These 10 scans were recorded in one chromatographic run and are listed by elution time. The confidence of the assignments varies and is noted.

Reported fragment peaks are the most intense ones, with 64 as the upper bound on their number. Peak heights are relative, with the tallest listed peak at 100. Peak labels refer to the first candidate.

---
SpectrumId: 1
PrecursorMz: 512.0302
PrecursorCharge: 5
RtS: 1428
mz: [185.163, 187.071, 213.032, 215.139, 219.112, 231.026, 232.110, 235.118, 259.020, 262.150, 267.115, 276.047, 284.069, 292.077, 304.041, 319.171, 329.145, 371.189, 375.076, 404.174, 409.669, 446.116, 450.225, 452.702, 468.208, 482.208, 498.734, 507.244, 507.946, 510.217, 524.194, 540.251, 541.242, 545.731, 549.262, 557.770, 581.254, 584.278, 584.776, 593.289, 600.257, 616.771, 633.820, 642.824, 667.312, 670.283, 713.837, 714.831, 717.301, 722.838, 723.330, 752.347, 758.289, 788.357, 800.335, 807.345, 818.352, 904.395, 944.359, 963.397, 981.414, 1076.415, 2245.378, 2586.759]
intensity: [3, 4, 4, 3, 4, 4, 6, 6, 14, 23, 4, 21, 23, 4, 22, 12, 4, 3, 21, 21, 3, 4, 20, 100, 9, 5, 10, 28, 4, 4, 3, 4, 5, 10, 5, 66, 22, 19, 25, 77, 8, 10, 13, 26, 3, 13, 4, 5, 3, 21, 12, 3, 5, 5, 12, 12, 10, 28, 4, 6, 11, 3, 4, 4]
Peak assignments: 187.071 = int EG, 262.150 = y2, 292.077 = int MC(cam), 371.189 = y6(2+), 450.225 = y8(2+), 482.208 = b9-H2O(2+), 498.734 = y9-NH3(2+), 507.244 = y9(2+), 549.262 = y10-NH3(2+), 557.770 = y10(2+), 584.278 = y11-H2O(2+), 584.776 = y11-NH3(2+), 593.289 = y11(2+), 633.820 = y12-H2O(2+), 642.824 = y12(2+), 713.837 = y13-H2O(2+), 717.301 = b7, 722.838 = y13(2+), 788.357 = y14(2+), 800.335 = b8-H2O, 818.352 = b8, 963.397 = b9-H2O, 981.414 = b9
Possible identities:
* AEKSDEGTYMC(cam)VATNSAGHRESR - 99%
Elemental formula: C101H162N34O40S2; Source protein: Roundabout homolog 4 (ROBO4, Q8WZ75); Taxon: Homo sapiens

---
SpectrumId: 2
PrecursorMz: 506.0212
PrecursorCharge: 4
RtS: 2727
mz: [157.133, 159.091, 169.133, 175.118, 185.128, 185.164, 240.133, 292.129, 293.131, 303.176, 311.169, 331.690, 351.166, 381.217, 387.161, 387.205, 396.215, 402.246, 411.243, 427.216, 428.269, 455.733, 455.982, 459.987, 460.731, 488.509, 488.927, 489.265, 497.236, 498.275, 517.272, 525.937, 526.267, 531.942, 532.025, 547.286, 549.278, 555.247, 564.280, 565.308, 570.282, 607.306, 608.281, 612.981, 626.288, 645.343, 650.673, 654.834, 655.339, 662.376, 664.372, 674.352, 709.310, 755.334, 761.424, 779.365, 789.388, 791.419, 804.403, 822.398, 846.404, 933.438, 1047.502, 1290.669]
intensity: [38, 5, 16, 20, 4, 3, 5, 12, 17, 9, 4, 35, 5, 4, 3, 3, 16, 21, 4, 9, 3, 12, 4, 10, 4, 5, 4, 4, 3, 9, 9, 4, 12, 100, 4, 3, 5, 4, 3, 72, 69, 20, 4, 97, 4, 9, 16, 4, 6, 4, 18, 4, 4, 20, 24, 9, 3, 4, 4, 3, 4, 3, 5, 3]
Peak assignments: 157.133 = a2, 175.118 = y1, 185.128 = b2, 331.690 = y5(2+), 387.205 = y6-H2O(2+), 396.215 = y6(2+), 411.243 = y3-NH3, 428.269 = y3, 459.987 = y14(4+), 460.731 = y7(2+), 488.927 = y11(3+), 489.265 = y11(3+) 13C, 498.275 = y4-NH3, 517.272 = y8(2+), 531.942 = b13(3+), 564.280 = b14(3+), 570.282 = y13(3+), 607.306 = b10-NH3(2+), 612.981 = y14(3+), 645.343 = y5-NH3, 650.673 = y15(3+), 654.834 = y10(2+), 655.339 = y10(2+) 13C, 662.376 = y5, 674.352 = precursor(3+), 791.419 = y6, 846.404 = y13-NH3(2+), 1290.669 = y10-H2O
Possible identities:
* ALKDERFQLEEFSPRR - 99%
Elemental formula: C89H141N27O27; Source protein: Cell adhesion molecule 4 (CADM4, Q8NFZ8); Taxon: Homo sapiens

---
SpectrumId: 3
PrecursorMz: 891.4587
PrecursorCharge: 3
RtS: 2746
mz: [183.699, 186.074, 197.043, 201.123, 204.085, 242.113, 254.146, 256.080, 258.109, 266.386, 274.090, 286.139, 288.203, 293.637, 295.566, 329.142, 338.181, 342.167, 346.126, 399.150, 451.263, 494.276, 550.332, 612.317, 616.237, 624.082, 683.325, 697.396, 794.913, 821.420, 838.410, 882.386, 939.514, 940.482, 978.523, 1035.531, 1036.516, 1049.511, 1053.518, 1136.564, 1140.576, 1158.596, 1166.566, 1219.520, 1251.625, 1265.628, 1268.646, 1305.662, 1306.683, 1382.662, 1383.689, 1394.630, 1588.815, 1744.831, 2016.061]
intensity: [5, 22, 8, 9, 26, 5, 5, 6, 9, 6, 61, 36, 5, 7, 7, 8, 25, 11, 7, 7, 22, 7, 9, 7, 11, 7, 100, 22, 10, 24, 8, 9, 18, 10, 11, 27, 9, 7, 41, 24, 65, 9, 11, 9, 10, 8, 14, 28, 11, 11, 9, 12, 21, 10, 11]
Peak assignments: 258.109 = int DAA, 286.139 = b3, 338.181 = y2, 451.263 = y3, 550.332 = y4, 683.325 = y11-NH3(2+), 697.396 = y5, 939.514 = y7, 1036.516 = y8-NH3, 1140.576 = y9, 1158.596 = b21-H2O(2+), 1251.625 = y10-NH3, 1268.646 = y10, 1382.662 = y11
Possible identities:
* AVDAALKKYNSQNQSNNQFVLYR picked at isotope +1 - 85%
Elemental formula: C117H183N35O37; Source protein: Kininogen-1 (KNG1, P01042); Taxon: Homo sapiens

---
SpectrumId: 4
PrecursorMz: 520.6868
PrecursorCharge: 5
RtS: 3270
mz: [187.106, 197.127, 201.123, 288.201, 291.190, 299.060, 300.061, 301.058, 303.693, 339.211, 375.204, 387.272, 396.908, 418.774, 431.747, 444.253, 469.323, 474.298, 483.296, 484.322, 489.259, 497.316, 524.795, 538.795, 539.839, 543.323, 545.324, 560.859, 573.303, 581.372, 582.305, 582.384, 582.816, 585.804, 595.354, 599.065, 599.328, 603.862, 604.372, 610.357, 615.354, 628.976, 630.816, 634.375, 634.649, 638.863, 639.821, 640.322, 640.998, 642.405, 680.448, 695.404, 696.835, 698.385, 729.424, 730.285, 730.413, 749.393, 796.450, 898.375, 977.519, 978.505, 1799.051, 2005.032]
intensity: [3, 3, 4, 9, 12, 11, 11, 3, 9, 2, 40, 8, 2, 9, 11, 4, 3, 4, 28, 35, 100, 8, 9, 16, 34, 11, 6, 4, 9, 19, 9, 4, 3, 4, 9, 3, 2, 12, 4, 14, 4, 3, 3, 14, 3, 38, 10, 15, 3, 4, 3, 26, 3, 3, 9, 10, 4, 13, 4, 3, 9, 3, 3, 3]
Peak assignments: 187.106 = int VS, 197.127 = int VP, 288.201 = y2, 291.190 = y5(2+), 375.204 = b6(2+), 387.272 = y3, 418.774 = y7(2+), 431.747 = b7(2+), 469.323 = a4, 474.298 = y8-H2O(2+), 483.296 = y8(2+), 484.322 = y4, 489.259 = b8(2+), 497.316 = b4, 538.795 = b9(2+), 539.839 = y9(2+), 573.303 = b10-H2O(2+), 581.372 = y5, 582.305 = b10(2+), 595.354 = y10-NH3(2+), 603.862 = y10(2+), 630.816 = b11-H2O(2+), 634.375 = b5, 639.821 = b11(2+), 640.322 = b16(3+), 680.448 = y6, 696.835 = b12(2+), 749.393 = b6, 977.519 = b8
Possible identities:
* LRNLHDLDVSDNQLERVPPVIR picked at isotope +1 - 60%
* LRNLHDLDVSDN(deam)QLERVPPVIR - 20%
* LRNLHDLDVSDNQ(deam)LERVPPVIR - 5%
Source protein: Vasorin (VASN, Q6EMK4); Taxon: Homo sapiens

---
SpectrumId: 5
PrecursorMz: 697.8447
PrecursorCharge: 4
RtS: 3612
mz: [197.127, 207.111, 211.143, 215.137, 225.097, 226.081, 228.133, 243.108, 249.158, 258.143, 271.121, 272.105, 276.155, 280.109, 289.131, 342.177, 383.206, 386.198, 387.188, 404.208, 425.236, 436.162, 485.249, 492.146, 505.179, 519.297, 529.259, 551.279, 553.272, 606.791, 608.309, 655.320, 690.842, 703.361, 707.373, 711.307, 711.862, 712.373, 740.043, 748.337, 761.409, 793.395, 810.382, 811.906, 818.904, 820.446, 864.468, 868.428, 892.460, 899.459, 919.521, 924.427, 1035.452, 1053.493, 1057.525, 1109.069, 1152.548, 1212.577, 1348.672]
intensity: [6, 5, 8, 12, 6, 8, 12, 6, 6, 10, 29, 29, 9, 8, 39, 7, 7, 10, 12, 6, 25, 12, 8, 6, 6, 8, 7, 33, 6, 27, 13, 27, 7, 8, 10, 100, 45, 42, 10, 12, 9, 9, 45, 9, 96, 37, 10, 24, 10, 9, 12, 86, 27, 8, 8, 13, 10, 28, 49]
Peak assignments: 197.127 = int PV, 211.143 = int PL, 228.133 = int VQ, 243.108 = int QN, 258.143 = y2-H2O, 271.121 = b2-H2O, 272.105 = b2-NH3, 276.155 = y2, 289.131 = b2, 342.177 = int VQN, 386.198 = y3-H2O, 387.188 = y3-NH3, 404.208 = y3, 425.236 = int PLVD, 436.162 = int C(cam)FQ, 485.249 = b4, 551.279 = y4, 606.791 = b10(2+), 655.320 = b11(2+), 703.361 = b12-NH3(2+), 711.307 = y5, 711.862 = b12(2+), 761.409 = b13(2+), 810.382 = y6, 818.904 = b14(2+), 868.428 = b15(2+), 924.427 = y7, 1035.452 = y8-NH3, 1212.577 = b10
Possible identities:
* C(cam)KPVNTFVHEPLVDVQNVC(cam)FQEK picked at isotope +1 - 90%
Elemental formula: C123H191N33O37S2; Source protein: Ribonuclease pancreatic (RNASE1, P07998); Taxon: Homo sapiens
Further peaks fit a co-eluting peptide: GQPREPQVYTLPPSREEMTKNQVSLTC(cam)LVK [z=5] - 519.297 = y4, 793.395 = b7, 892.460 = b8, 919.521 = y8

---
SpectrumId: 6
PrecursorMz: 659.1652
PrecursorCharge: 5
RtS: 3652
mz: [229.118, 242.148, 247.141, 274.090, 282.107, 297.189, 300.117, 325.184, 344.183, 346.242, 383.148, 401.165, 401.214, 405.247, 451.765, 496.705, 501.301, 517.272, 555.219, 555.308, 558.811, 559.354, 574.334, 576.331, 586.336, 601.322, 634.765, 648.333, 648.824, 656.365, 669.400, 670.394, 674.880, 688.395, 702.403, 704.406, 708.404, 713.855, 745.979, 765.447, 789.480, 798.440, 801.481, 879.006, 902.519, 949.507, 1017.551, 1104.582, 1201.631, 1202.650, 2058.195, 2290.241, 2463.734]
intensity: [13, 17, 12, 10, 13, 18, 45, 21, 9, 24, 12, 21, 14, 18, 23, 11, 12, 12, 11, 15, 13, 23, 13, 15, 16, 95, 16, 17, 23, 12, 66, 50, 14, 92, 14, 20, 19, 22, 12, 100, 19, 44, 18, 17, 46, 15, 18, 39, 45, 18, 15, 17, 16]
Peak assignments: 282.107 = int PSD-H2O, 300.117 = int PSD, 346.242 = y3, 401.165 = int PSDT, 401.214 = y11(3+), 451.765 = y8(2+), 559.354 = y5, 601.322 = y11(2+), 670.394 = y6-H2O, 688.395 = y6, 801.481 = y7, 902.519 = y8, 1017.551 = y9, 1104.582 = y10, 1201.631 = y11
Possible identities:
* (ac)-M(ox)QIFVKTLTGKTITLEVEPSDTIENVKAK - 90%
Elemental formula: C146H247N35O48S

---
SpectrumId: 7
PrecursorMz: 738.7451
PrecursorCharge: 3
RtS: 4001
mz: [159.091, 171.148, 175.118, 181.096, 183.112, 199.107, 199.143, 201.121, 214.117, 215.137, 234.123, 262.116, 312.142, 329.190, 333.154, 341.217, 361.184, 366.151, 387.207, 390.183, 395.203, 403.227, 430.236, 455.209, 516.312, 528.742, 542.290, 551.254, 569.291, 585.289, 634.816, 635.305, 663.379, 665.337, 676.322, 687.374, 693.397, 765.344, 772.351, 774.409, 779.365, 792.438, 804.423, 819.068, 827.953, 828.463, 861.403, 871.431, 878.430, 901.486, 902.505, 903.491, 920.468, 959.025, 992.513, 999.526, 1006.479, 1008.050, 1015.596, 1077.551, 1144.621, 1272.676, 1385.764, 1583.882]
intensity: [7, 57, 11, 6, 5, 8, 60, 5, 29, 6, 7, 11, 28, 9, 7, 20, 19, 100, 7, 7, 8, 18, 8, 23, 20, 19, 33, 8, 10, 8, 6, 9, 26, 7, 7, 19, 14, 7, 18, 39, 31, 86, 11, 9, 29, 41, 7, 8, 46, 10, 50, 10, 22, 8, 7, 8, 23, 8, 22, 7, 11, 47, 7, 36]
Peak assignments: 171.148 = a2, 175.118 = y1, 181.096 = int PT-H2O, 183.112 = int TV-H2O, 199.107 = int PT, 199.143 = b2, 201.121 = int TV, 214.117 = int VN, 215.137 = int TI, 234.123 = int NF-CO, 262.116 = int NF, 329.190 = y3, 333.154 = int NFA, 361.184 = int VNF, 430.236 = y4, 542.290 = b5-NH3, 569.291 = int PTIQE, 687.374 = y7, 693.397 = y13(2+), 774.409 = y8, 792.438 = b15(2+), 827.953 = y16(2+), 828.463 = b8, 901.486 = y17(2+), 902.505 = y9, 999.526 = y19-NH3(2+), 1008.050 = y19(2+), 1015.596 = y10, 1144.621 = y11, 1272.676 = y12, 1385.764 = y13, 1583.882 = b15
Possible identities:
* VVVNFAPTIQEIKSGTVTPGR picked at isotope +1 - 65%
* VVVN(deam)FAPTIQEIKSGTVTPGR - 25%
A deamidated peptide is hard to tell from a heavier isotope of the unmodified one.
Source protein: Neuronal growth regulator 1 (NEGR1, Q7Z3B1); Taxon: Homo sapiens

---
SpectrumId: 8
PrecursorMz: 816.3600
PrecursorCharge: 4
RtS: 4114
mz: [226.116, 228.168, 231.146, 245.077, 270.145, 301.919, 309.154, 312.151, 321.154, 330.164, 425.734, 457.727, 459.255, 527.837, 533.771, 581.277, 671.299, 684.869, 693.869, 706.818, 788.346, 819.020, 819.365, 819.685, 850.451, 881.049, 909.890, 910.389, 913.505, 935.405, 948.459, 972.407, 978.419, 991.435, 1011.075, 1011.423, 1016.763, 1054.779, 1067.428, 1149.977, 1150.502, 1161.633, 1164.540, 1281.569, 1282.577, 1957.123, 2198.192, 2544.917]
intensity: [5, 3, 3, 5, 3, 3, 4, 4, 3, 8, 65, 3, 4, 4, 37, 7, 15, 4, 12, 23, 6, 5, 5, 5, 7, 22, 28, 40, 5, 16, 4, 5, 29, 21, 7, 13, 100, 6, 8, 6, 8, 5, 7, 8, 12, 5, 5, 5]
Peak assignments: 245.077 = int DE, 312.151 = b3-H2O, 321.154 = y2-NH3, 330.164 = b3, 425.734 = y6(2+), 533.771 = y8(2+), 581.277 = y4, 671.299 = y10(2+), 706.818 = y11(2+), 788.346 = y12(2+), 819.020 = y20(3+), 881.049 = y21(3+), 909.890 = y15(2+), 910.389 = y15(2+) 13C, 935.405 = y22(3+), 948.459 = y7-NH3, 978.419 = y23(3+), 1016.763 = y24(3+), 1149.977 = y19(2+), 1164.540 = y9-NH3, 1281.569 = b10, 1282.577 = b10 13C
Possible identities:
* TLDEYWRSTEYGEGYAC(cam)DTDLRGWYR - 99%
Elemental formula: C144H200N38O48S; Source protein: Uromodulin (UMOD, P07911); Taxon: Homo sapiens

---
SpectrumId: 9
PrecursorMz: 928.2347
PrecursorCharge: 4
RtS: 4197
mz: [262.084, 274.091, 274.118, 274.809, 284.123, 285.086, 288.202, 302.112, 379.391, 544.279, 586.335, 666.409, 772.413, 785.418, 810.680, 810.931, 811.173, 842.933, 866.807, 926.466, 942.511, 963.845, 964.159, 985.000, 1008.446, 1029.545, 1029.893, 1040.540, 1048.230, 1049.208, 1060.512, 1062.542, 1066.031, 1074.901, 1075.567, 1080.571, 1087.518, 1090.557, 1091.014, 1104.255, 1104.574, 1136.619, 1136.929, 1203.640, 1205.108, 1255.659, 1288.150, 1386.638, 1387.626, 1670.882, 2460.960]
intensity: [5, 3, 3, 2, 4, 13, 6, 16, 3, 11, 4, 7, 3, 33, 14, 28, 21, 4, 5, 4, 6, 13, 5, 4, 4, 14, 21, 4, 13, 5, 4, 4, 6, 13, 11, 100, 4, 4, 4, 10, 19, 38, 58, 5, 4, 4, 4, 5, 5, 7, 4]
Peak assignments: 274.118 = a2, 284.123 = int DPA, 302.112 = b2, 544.279 = y5, 785.418 = y15(2+), 842.933 = y16(2+), 963.845 = y26(3+), 1048.230 = y29(3+), 1066.031 = y20(2+), 1080.571 = y30(3+), 1090.557 = b20-NH3(2+), 1104.255 = y31(3+), 1136.619 = y32(3+), 1255.659 = y12
Possible identities:
* WDPAPGPVLQYRVVYSPVDGTRPSESIVVPGNTR picked at isotope +1 - 90%
Elemental formula: C167H258N46O50; Source protein: Collagen alpha-1(XII) chain (COL12A1, Q99715); Taxon: Homo sapiens

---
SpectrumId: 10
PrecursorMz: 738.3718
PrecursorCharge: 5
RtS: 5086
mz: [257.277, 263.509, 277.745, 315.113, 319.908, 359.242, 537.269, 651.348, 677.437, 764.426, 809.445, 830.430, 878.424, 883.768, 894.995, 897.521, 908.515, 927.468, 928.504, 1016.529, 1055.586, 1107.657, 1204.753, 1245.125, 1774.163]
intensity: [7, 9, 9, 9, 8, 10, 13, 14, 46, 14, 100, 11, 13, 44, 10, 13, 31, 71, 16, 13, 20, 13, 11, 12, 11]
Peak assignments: 359.242 = y3, 651.348 = y5, 764.426 = y6, 809.445 = b7, 908.515 = b8, 1016.529 = y16(2+), 1055.586 = y8
Possible identities:
* LVRPEVDVMC(cam)TAFHDNEETFLKKYLYEIAR picked at isotope +1 - 50%
* LVRPEVDVMC(cam)TAFHDN(deam)EETFLKKYLYEIAR - 5%
A deamidated peptide is hard to tell from a heavier isotope of the unmodified one.

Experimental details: The sample comes from Homo sapiens. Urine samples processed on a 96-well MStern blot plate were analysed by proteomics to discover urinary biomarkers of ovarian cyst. Cleaved with trypsin. Fragmentation technique: HCD.